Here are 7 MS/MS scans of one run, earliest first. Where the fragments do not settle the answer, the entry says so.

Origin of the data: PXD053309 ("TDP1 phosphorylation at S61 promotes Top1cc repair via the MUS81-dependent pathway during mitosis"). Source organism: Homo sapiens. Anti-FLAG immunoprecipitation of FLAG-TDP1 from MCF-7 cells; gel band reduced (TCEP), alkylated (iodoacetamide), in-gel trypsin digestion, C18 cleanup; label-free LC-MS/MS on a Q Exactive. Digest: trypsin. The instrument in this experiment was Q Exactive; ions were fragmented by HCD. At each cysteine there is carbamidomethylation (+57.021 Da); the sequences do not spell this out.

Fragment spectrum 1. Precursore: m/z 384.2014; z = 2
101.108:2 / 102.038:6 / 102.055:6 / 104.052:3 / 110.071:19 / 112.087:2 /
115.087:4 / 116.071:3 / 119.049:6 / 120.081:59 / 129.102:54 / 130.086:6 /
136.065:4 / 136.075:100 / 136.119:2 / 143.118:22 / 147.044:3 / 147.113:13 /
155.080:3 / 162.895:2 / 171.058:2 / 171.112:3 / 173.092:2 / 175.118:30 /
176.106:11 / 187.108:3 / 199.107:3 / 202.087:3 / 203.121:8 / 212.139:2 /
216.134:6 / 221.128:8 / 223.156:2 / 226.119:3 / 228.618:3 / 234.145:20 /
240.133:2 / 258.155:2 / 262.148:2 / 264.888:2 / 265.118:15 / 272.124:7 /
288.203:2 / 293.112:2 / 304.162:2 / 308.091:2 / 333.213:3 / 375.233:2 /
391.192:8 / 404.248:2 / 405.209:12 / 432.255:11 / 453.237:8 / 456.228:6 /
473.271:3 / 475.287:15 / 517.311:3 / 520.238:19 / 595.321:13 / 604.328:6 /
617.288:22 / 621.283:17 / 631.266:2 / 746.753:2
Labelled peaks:
101.108  imm. K
129.102  y1-H2O
130.086  y1-NH3
136.075  imm. Y
147.113  y1
216.134  y2-H2O
234.145  y2
265.118  a2
272.124  int(Q[+0.9840]AA)
293.112  b2
333.213  y3
404.248  y4
475.287  y5
604.328  y6
621.283  b6
Match: YQ[+0.9840]AAVSK
How sure: confident, 99%
Mass error: +2.8 ppm
Cleavages seen: 6 of 6
Protein's organism: Homo sapiens
Observed mass: 766.388 Da
Order not shown by the fragments: none

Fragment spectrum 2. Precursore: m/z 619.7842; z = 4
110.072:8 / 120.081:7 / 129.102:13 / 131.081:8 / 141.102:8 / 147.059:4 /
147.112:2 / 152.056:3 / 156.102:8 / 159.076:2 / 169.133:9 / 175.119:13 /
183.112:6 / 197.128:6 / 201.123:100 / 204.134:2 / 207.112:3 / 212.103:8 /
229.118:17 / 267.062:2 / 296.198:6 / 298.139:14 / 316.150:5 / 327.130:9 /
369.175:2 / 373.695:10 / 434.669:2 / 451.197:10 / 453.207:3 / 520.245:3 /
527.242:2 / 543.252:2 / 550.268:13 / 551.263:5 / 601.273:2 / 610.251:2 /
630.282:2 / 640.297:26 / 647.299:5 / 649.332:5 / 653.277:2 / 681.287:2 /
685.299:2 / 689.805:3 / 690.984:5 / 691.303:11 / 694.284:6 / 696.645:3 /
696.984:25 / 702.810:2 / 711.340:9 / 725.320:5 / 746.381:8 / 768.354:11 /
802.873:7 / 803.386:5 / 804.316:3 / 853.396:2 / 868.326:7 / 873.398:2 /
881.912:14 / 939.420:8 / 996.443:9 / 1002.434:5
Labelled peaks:
110.072  imm. H
131.081  int(SA-CO)
159.076  int(SA)
175.119  y1
201.123  a2
212.103  int(PN)
229.118  b2
298.139  b3-H2O
316.150  b3
327.130  int(PND)
369.175  b4-H2O
453.207  y8++
543.252  y4
640.297  y5
696.984  y19+++
711.340  y6
768.354  y7
802.873  y14++
853.396  y15++
873.398  y16-NH3++
881.912  y16++
939.420  y17++
996.443  y18++
1002.434  y9-NH3
Match: DISAPNDGTAQRTENHGAPACHR with an M+1 precursor
How sure: confident, 98%
Cleavages seen: 14 of 22
Protein's organism: Homo sapiens
Observed mass: 2475.108 Da (M+1 peak)
Order not shown by the fragments: D1-I2, A10-N15, A20-H22

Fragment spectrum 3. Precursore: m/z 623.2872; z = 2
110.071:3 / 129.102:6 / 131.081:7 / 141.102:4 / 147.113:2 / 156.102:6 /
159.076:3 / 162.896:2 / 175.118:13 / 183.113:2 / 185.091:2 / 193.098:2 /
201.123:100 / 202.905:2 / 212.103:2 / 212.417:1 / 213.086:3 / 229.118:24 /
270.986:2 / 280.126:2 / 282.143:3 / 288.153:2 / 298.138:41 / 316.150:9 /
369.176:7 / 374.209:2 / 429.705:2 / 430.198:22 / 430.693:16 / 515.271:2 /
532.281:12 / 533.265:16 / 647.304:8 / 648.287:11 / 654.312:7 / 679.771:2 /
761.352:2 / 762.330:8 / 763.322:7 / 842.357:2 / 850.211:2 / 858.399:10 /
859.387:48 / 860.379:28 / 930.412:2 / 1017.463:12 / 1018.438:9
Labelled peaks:
131.081  int(SA-CO)
159.076  int(SA)
175.118  y1
185.091  int(PN[+0.9840]-CO)
201.123  a2
213.086  int(PN[+0.9840])
229.118  b2
288.153  a3
298.138  b3-H2O
316.150  b3
369.176  b4-H2O
374.209  y3
430.198  y8++
532.281  y5
647.304  y6
762.330  y7
842.357  y8-NH3
859.387  y8
930.412  y9
1017.463  y10
Match: DISAPN[+0.9840]DGTAQR
How sure: possible, 60%
Other contenders: DISAPNDGTAQ[+0.9840]R (unlikely, 30%)
Protein's organism: Homo sapiens
Observed mass: 1244.560 Da

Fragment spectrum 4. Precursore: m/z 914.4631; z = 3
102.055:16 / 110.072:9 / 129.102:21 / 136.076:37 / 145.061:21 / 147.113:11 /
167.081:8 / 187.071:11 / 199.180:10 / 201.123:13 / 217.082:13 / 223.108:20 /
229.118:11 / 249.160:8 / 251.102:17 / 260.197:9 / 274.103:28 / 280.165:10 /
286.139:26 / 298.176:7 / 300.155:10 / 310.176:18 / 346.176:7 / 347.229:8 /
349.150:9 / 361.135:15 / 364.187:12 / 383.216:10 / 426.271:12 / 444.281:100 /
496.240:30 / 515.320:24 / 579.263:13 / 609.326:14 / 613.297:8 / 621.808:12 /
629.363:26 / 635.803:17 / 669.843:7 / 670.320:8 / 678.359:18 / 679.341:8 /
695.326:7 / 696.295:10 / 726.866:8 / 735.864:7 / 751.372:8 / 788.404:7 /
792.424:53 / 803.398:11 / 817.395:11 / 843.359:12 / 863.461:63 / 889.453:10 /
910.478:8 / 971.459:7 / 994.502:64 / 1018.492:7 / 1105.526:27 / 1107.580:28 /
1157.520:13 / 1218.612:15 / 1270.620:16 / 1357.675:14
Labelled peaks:
102.055  imm. E
110.072  imm. H
129.102  y1-H2O
136.076  imm. Y
145.061  b2
147.113  y1
187.071  int(GE)
201.123  int(IS)
217.082  int(ES)
223.108  int(SY-CO)
229.118  int(DL)
249.160  y5-H2O++
251.102  int(SY)
260.197  y2
274.103  b3
280.165  int(PSL-H2O)
286.139  int(SPT)
298.176  int(PSL)
300.155  int(ADL)
346.176  int(ISY-H2O)
347.229  y3
349.150  int(AYN)
361.135  b4
364.187  int(ISY)
426.271  y4-H2O
444.281  y4
515.320  y5
579.263  b11++
629.363  y6
635.803  b12++
679.341  y12++
696.295  b7
726.866  b14-H2O++
735.864  b14++
792.424  y7
817.395  b15++
843.359  b8
863.461  y8
971.459  b9
994.502  y9
1107.580  y10
1157.520  b11
1357.675  y12
Match: SGESPTHFKADLISYLMAYNAPSLK with an M+1 precursor
How sure: confident, 99%
Cleavages seen: 20 of 24
Protein's organism: Homo sapiens
Observed mass: 2740.367 Da (M+1 peak)
Order not shown by the fragments: S1-G2, P5-H7, A10-D11

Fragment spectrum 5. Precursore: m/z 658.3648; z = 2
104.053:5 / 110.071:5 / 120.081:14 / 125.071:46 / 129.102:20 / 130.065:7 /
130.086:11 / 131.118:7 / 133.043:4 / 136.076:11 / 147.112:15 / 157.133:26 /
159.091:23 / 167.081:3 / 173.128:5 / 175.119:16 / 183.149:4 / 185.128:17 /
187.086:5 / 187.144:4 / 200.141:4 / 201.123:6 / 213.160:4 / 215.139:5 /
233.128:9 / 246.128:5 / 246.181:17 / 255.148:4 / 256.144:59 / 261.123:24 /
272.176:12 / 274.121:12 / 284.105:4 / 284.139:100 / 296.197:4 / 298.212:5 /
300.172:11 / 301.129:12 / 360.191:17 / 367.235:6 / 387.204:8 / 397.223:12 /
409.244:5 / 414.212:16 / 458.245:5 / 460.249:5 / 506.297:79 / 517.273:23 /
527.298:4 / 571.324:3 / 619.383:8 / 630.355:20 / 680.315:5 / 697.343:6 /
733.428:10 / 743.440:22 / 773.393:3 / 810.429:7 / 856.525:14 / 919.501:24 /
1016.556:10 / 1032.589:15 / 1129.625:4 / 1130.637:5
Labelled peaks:
129.102  y1-H2O
130.086  y1-NH3
136.076  imm. Y
147.112  y1
159.091  imm. W
233.128  int(PY-CO)
246.181  y2
256.144  a2
261.123  int(PY)
272.176  int(WI-CO)
284.139  b2
300.172  int(WI)
301.129  int(WN)
360.191  int(PYV)
397.223  b3
409.244  y3
414.212  int(IWN)
460.249  y7++
506.297  y4
527.298  int(IWNI)
619.383  y5
680.315  b5-NH3
697.343  b5
733.428  y6
810.429  b6
919.501  y7
1032.589  y8
Match: PWIWNIPYVK
How sure: confident, 99%
Mass error: +2.0 ppm
Cleavages seen: 8 of 9
Protein's organism: Homo sapiens
Observed mass: 1314.715 Da
Order not shown by the fragments: P1-W2

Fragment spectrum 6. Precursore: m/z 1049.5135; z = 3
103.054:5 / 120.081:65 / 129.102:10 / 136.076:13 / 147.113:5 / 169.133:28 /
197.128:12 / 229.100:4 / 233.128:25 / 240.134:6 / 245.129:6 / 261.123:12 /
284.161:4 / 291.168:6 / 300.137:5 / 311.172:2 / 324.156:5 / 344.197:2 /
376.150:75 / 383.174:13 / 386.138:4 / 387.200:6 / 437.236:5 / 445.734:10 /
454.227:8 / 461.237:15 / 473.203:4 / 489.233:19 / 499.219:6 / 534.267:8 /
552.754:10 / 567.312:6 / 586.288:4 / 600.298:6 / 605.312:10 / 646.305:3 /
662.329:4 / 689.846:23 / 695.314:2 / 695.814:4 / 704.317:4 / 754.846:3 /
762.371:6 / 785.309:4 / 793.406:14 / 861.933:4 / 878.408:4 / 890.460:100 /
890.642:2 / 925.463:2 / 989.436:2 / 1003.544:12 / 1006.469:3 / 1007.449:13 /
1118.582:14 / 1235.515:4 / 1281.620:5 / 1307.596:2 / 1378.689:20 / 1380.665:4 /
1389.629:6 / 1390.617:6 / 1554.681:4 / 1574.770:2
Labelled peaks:
120.081  b2-H2O++
129.102  y1-H2O
136.076  imm. Y
147.113  y1
169.133  int(PV-CO)
197.128  int(PV)
229.100  int(PM)
233.128  int(PY-CO)
240.134  b2-NH3
245.129  int(FP)
261.123  int(PY)
284.161  y5++
291.168  y3
300.137  int(PMA)
324.156  int(PPE)
344.197  int(FPV)
376.150  int(PYD)
387.200  b3-NH3
437.236  int(LPPE)
445.734  y8++
454.227  y4
489.233  int(PYDL)
534.267  b4-NH3
552.754  b10-NH3++
567.312  y5
586.288  int(PYDLP)
600.298  int(PPELY)
605.312  b5-NH3
662.329  b6-NH3
689.846  y12++
704.317  b13-NH3++
793.406  y7
878.408  b8-NH3
890.460  y8
1003.544  y9
1006.469  b9-H2O
1007.449  b9-NH3
1118.582  y10
1281.620  y11
1378.689  y12
1554.681  b14-NH3
Match: QKFFAGSQ[+0.9840]EPMATFPVPYDLPPELYGSK with an M+1 precursor
How sure: likely, 75%
Other contenders: Q[+0.9840]KFFAGSQEPMATFPVPYDLPPELYGSK with an M+1 precursor (unlikely, 15%)
Protein's organism: Homo sapiens
Observed mass: 3145.519 Da (M+1 peak)

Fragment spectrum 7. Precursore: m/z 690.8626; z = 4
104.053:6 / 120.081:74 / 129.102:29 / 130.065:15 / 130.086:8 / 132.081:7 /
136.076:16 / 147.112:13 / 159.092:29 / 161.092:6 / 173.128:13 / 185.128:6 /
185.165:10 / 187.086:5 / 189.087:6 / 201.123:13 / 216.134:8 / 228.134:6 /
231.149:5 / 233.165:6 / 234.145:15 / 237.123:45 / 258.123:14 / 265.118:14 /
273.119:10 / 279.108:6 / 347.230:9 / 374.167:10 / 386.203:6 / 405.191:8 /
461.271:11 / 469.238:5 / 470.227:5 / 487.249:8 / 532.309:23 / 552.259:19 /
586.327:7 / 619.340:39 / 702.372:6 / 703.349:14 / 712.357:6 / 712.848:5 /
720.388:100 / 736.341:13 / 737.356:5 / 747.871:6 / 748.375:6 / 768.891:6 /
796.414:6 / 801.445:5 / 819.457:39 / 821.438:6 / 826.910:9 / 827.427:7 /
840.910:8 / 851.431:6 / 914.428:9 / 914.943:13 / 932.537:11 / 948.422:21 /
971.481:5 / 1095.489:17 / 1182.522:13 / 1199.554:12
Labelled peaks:
104.053  imm. M
120.081  imm. F
129.102  y1-H2O
130.086  y1-NH3
136.076  imm. Y
147.112  y1
159.092  imm. W
161.092  int(TS-CO)
173.128  int(VT-CO)
185.128  int(IA)
189.087  int(TS)
201.123  int(VT)
216.134  y2-H2O
228.134  int(NL)
234.145  y2
237.123  a2
258.123  int(AW)
265.118  b2
273.119  int(SAN)
347.230  y3
374.167  int(TSAN)
386.203  int(SANL)
405.191  int(AWF)
461.271  y4
532.309  y5
552.259  b4
619.340  y6
702.372  y7-H2O
712.357  b12++
720.388  y7
736.341  b6
747.871  b13++
748.375  b13++ M+1
801.445  y8-H2O
819.457  y8
840.910  b14++
932.537  y9
948.422  b8
1095.489  b9
1182.522  b10
Match: TYMRPSPDFSKIAWFLVTSANLSK with an M+1 precursor
How sure: confident, 99%
Cleavages seen: 18 of 23
Protein's organism: Homo sapiens
Observed mass: 2759.421 Da (M+1 peak)
Order not shown by the fragments: T1-Y2, M3-R4, P5-S6, P7-D8, K11-I12